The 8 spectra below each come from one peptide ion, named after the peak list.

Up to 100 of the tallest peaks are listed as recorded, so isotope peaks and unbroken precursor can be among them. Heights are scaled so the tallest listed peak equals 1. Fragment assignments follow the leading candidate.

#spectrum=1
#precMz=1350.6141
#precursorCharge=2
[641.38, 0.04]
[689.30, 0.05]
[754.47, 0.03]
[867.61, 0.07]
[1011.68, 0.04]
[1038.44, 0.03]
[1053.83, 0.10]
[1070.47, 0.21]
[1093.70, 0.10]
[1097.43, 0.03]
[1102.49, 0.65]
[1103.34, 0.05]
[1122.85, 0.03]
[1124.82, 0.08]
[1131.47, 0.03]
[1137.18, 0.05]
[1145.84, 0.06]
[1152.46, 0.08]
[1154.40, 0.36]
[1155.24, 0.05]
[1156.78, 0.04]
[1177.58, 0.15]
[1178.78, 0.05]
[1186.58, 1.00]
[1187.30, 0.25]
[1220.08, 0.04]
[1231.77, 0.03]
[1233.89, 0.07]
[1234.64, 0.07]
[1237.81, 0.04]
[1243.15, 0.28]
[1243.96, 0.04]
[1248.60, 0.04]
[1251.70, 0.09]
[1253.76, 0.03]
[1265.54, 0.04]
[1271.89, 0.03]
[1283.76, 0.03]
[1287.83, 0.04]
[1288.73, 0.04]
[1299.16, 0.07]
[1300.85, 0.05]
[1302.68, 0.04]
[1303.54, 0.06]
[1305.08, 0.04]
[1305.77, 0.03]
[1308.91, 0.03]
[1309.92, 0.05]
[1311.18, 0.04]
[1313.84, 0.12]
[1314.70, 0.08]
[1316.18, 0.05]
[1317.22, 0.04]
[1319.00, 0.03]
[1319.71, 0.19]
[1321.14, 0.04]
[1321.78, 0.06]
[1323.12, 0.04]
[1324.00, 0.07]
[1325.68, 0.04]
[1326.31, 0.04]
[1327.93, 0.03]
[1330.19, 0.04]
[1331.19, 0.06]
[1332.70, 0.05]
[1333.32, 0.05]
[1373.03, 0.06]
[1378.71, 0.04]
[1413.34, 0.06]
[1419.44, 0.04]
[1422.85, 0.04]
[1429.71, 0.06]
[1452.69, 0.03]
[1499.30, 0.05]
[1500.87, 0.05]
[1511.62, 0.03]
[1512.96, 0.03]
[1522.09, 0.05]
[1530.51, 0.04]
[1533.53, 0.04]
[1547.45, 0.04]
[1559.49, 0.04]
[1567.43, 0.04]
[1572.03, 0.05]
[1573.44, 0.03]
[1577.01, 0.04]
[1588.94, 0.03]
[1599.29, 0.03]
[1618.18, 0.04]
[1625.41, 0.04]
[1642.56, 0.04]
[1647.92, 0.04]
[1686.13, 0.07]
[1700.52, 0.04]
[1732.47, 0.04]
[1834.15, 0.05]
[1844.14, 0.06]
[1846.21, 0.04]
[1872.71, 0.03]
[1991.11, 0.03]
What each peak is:
1053.83: y8
1124.82: y9
1686.13: y14
867.61: y7
1844.14: y16
1373.03: y11
1834.15: b17
1572.03: y13
1500.87: y12
1647.92: b16
641.38: y5
1577.01: b15
1271.89: y10
1991.11: y17
754.47: y6
Candidate: TDIPAPDM[+15.9949]GTNAQTM[+15.9949]AWILDEYSK
How sure: probable
Modifications: oxidation on M8 and oxidation on M15
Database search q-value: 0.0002

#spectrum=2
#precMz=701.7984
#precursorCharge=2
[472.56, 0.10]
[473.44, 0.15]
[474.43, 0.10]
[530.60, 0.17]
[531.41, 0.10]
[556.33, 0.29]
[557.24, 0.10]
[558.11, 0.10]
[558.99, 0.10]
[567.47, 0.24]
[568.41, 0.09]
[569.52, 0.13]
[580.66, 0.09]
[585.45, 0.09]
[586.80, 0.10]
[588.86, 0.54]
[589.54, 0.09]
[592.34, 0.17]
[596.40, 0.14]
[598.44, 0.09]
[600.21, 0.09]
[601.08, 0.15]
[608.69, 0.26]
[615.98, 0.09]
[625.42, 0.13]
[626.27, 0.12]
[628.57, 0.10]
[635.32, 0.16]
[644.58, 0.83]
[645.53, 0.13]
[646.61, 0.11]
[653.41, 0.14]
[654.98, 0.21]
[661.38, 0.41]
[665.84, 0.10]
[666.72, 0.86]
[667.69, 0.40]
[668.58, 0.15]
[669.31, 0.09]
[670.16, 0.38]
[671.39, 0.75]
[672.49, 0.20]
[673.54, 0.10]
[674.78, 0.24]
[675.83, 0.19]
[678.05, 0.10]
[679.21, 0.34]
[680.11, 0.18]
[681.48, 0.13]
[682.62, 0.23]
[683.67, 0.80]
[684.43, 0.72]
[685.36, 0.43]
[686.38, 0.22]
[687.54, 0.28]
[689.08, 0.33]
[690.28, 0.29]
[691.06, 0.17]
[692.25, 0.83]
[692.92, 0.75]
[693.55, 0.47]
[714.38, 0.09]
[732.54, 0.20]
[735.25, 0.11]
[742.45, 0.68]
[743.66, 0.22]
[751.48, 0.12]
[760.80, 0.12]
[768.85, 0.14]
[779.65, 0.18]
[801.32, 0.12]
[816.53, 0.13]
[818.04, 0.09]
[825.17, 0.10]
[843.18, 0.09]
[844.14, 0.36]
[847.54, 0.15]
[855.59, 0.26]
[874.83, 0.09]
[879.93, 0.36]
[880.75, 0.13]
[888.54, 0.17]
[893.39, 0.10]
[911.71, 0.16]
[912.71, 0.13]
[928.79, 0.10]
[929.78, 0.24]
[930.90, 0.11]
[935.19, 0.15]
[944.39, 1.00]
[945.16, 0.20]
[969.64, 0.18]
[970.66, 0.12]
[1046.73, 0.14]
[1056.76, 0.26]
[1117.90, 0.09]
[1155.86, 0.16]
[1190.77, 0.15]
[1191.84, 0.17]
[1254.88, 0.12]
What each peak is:
644.58: y12 2+
671.39: y5
692.92: p-H2O 2+
742.45: y6
661.38: b7
556.33: y4
855.59: y7
672.49: y5 M+1
969.64: y8
847.54: b9
653.41: y5-H2O
970.66: y8 M+1
557.24: y4 M+1
714.38: b8-H2O
Candidate: DSGSSNLADSM[+15.9949]FR
How sure: secure
Modifications: oxidation on M11
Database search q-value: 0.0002

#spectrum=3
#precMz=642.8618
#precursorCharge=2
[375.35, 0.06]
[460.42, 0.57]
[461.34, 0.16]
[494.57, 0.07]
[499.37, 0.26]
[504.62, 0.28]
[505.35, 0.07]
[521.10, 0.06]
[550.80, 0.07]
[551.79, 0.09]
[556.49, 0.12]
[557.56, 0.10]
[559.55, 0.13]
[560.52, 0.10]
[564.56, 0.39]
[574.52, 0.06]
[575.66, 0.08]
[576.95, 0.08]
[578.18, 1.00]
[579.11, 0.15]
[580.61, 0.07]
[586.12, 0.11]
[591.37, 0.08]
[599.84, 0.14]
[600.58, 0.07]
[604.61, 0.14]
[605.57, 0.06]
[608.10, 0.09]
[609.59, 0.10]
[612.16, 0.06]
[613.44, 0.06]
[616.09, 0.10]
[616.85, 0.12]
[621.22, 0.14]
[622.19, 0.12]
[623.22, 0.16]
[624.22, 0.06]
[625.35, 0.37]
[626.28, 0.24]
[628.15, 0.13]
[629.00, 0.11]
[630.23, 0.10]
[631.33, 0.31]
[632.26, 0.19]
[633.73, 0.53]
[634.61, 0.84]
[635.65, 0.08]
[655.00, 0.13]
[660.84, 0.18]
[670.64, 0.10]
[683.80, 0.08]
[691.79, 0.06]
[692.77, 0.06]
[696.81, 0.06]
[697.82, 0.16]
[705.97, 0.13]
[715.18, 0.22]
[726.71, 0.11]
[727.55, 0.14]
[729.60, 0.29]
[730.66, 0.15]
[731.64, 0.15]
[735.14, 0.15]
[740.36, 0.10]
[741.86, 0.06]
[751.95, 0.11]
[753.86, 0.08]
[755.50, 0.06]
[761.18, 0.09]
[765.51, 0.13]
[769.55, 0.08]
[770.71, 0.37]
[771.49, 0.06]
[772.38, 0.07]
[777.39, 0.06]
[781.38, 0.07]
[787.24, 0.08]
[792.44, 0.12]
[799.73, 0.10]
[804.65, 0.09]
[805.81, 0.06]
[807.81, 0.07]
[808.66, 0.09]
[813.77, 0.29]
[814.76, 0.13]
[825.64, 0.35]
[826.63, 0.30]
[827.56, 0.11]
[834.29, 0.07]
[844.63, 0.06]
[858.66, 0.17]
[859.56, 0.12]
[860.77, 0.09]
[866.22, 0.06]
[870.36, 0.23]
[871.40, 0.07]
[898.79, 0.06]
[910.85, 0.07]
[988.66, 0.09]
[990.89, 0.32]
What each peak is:
460.42: y4
633.73: p-H2O 2+
825.64: b8
729.60: y7
858.66: y8
461.34: y4 M+1
730.66: y7 M+1
559.55: y5
556.49: b5
613.44: b6
Candidate: IAELEGLVPSTR
How sure: probable
Modifications: none
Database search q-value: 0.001

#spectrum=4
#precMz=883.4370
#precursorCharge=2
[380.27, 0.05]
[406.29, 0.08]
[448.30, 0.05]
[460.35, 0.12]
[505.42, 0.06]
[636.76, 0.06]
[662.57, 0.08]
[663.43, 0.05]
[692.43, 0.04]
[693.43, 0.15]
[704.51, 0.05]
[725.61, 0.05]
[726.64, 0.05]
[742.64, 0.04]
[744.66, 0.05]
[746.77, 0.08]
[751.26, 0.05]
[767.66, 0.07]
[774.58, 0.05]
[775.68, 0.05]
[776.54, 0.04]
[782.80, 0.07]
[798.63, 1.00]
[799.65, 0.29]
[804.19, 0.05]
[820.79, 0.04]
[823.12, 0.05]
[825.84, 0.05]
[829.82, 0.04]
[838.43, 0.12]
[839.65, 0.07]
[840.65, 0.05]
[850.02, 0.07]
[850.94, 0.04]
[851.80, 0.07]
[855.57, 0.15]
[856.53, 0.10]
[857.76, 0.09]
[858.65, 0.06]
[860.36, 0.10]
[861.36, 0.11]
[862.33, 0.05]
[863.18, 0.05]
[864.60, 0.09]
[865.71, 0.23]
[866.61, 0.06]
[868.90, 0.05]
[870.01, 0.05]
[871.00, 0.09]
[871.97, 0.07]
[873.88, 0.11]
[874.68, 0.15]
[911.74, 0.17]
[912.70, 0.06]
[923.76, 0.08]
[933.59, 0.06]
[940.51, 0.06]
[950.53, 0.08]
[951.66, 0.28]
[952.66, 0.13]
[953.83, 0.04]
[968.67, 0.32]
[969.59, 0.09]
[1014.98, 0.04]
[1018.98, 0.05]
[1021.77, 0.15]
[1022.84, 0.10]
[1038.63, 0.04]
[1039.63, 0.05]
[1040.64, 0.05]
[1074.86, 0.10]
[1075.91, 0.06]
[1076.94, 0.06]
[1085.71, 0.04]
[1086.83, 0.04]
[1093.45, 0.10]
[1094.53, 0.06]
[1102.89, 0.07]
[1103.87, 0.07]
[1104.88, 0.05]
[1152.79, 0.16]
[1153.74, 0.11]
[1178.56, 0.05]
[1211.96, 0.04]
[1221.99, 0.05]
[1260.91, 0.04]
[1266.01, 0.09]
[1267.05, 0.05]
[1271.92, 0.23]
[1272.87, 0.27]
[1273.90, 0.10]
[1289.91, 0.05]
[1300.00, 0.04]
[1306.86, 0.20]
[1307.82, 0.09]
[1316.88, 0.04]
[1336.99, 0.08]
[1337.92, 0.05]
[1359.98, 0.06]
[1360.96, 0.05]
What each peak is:
798.63: y7
968.67: b8
799.65: y7 M+1
951.66: b8-NH3
1306.86: b11
911.74: y8
855.57: b7
874.68: p-H2O 2+
952.66: b8-NH3 M+1
460.35: y4
838.43: b7-NH3
856.53: b7 M+1
1074.86: y9
969.59: b8 M+1
1307.82: b11 M+1
950.53: b8-H2O
912.70: y8 M+1
1075.91: y9 M+1
692.43: b6
Candidate: LNDSDFYIPLQPSEK
How sure: secure
Modifications: none
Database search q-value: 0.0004

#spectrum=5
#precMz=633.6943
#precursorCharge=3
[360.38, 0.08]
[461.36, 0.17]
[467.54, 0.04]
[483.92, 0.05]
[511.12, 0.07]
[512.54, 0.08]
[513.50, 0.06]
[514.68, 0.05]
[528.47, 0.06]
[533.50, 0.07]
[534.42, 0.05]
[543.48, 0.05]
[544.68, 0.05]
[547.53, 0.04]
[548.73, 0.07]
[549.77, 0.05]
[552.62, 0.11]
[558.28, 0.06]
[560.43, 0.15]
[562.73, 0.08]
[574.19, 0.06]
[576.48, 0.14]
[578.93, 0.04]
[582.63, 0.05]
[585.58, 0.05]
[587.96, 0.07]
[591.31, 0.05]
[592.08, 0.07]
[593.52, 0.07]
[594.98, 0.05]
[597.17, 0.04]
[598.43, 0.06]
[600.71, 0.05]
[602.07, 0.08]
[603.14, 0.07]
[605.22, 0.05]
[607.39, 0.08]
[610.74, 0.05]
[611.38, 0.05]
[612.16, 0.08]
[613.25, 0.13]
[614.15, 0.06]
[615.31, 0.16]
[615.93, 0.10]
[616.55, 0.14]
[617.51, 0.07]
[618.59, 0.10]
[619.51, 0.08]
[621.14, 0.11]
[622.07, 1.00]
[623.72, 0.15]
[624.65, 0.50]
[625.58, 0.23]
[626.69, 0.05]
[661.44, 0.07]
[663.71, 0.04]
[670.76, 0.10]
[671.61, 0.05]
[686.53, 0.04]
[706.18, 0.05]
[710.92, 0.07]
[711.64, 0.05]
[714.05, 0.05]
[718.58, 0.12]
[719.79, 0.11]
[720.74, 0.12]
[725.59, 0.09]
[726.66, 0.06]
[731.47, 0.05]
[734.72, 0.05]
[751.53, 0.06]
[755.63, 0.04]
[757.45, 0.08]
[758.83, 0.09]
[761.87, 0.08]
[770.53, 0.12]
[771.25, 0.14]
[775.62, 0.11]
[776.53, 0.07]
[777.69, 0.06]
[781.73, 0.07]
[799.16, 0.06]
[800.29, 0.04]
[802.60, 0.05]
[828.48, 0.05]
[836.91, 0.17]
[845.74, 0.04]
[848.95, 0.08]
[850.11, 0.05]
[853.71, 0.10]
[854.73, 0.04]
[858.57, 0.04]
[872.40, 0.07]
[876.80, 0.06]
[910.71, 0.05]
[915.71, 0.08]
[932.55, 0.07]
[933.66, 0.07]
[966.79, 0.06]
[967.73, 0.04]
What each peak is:
461.36: y5
560.43: y6
770.53: b17 2+
718.58: y8
775.62: y9
552.62: y13 2+
670.76: b15 2+
853.71: b9
725.59: b7
360.38: y4
776.53: y9 M+1
933.66: y11
966.79: b10
854.73: b9 M+1
967.73: b10 M+1
Candidate: GKVDILVAGIGTGGTVTGAGR
How sure: secure
Modifications: none
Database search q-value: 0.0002

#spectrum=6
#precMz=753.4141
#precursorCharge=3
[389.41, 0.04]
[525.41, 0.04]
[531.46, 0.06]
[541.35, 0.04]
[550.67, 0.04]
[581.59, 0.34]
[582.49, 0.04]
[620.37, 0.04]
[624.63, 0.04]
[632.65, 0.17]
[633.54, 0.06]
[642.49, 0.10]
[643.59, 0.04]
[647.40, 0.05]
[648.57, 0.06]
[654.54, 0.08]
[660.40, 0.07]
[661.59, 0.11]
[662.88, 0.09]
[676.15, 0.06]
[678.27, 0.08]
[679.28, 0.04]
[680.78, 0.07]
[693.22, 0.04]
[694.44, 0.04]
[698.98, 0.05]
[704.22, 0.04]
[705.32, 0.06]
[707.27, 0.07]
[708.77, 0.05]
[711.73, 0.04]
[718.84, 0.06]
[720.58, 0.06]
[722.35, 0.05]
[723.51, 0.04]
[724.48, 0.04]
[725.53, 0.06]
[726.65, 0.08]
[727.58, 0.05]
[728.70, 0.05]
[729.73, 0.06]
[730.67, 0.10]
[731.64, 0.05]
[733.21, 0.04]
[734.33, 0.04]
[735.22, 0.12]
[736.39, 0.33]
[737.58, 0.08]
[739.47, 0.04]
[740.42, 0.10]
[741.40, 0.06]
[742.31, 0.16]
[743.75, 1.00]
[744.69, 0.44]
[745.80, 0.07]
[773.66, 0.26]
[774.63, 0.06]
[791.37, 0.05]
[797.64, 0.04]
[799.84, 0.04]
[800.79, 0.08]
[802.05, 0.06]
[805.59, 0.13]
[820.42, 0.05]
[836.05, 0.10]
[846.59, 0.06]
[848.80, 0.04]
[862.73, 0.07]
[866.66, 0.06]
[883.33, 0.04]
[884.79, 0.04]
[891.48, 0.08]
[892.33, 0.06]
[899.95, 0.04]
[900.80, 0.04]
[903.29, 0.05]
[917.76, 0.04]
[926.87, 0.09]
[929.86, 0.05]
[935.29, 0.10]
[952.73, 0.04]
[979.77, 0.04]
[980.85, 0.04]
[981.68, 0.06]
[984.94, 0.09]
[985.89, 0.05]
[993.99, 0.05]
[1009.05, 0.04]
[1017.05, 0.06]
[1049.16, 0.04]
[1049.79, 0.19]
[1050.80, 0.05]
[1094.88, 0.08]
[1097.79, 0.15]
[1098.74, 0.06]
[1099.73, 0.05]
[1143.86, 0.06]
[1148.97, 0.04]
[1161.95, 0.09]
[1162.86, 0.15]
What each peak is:
743.75: y14 2+
581.59: y11 2+
773.66: b8
632.65: y6
1097.79: b11
642.49: b7-H2O
926.87: b19-H2O 2+
1161.95: y11
774.63: b8 M+1
1098.74: b11 M+1
531.46: y5
389.41: y3
643.59: b7-H2O M+1
Candidate: TSLASEAIPNLPAFTLTAAELK
How sure: secure
Modifications: none
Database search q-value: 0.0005

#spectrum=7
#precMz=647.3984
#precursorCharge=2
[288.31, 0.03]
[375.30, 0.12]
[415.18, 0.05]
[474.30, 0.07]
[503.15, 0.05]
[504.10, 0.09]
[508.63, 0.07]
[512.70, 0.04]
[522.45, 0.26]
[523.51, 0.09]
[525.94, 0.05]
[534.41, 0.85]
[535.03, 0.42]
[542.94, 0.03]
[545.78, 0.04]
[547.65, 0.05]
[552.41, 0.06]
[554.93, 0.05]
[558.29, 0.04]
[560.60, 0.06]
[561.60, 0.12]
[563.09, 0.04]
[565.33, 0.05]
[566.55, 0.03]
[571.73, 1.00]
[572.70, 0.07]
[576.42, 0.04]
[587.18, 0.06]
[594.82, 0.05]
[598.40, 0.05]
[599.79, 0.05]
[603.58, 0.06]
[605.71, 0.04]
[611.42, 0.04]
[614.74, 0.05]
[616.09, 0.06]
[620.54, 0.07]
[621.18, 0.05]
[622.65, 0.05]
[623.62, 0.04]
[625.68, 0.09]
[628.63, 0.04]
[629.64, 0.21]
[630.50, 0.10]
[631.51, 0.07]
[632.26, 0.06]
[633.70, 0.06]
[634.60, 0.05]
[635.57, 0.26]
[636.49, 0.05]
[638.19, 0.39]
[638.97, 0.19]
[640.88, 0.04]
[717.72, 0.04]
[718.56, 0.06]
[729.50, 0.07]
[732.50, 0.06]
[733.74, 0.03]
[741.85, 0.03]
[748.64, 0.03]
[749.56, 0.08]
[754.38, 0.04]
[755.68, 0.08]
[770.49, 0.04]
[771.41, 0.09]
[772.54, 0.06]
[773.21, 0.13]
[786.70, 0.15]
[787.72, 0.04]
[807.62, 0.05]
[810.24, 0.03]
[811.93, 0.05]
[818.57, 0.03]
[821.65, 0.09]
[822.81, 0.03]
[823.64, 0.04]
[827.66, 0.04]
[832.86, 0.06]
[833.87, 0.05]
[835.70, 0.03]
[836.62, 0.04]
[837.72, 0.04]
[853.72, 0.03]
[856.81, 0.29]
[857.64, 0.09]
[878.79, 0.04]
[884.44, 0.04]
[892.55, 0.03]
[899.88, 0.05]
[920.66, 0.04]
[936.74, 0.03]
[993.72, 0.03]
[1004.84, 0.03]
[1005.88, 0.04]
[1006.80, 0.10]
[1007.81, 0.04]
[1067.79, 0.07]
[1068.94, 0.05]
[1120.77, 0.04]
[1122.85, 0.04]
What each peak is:
534.41: y10 2+
638.19: p-H2O 2+
786.70: y7
1006.80: b10
1067.79: y10
508.63: b5
729.50: y6
1068.94: y10 M+1
1007.81: b10 M+1
787.72: y7 M+1
288.31: y2
Candidate: LLPAIGDLVNLR
How sure: probable
Modifications: none
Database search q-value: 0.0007

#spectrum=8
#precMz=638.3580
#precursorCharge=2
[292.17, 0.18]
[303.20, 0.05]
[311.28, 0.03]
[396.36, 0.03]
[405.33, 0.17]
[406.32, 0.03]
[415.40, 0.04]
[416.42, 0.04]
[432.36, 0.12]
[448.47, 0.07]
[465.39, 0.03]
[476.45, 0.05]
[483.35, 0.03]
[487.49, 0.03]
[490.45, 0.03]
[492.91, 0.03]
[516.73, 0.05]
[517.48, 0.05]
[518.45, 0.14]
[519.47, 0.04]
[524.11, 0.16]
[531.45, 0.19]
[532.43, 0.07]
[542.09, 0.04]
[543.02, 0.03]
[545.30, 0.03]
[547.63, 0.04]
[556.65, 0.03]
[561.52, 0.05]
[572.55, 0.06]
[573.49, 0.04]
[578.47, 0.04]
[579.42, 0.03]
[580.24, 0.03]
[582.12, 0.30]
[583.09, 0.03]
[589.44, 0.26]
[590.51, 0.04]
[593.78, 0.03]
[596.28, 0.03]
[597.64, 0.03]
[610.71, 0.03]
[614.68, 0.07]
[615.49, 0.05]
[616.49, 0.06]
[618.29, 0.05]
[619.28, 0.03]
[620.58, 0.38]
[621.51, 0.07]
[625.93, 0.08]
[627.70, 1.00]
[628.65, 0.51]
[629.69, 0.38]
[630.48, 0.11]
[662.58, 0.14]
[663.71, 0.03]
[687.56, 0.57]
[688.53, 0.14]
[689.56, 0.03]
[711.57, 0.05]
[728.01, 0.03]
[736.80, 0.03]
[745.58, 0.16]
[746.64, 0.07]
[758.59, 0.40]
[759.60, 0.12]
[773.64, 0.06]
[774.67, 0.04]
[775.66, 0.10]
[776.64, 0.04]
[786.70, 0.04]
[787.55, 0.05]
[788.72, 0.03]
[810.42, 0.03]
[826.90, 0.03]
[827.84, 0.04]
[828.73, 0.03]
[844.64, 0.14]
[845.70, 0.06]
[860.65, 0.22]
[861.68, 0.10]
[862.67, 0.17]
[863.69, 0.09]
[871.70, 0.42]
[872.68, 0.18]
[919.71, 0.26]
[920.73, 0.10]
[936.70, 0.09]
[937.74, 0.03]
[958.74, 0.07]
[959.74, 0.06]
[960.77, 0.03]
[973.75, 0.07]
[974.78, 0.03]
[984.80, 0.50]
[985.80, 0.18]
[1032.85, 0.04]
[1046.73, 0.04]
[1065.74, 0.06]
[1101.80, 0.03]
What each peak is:
687.56: y6
984.80: y9
871.70: y8
758.59: y7
589.44: b5
531.45: y4
292.17: b2
872.68: y8 M+1
985.80: y9 M+1
405.33: b3
745.58: b7
688.53: y6 M+1
518.45: b4
844.64: b8
432.36: y3
759.60: y7 M+1
630.48: y5
746.64: b7 M+1
532.43: y4 M+1
973.75: b9
572.55: b5-NH3
845.70: b8 M+1
519.47: b4 M+1
590.51: b5 M+1
1101.80: b10
490.45: a4
974.78: b9 M+1
406.32: b3 M+1
Candidate: YQILAGVVEQR
How sure: secure
Modifications: none
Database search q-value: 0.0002

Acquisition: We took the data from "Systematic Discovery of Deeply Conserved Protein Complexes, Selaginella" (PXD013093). This one is from Selaginella moellendorffii. Enzyme: trypsin. Instrument of acquisition: Orbitrap Fusion Lumos. Expect fragment mass errors of up to 0.5 m/z.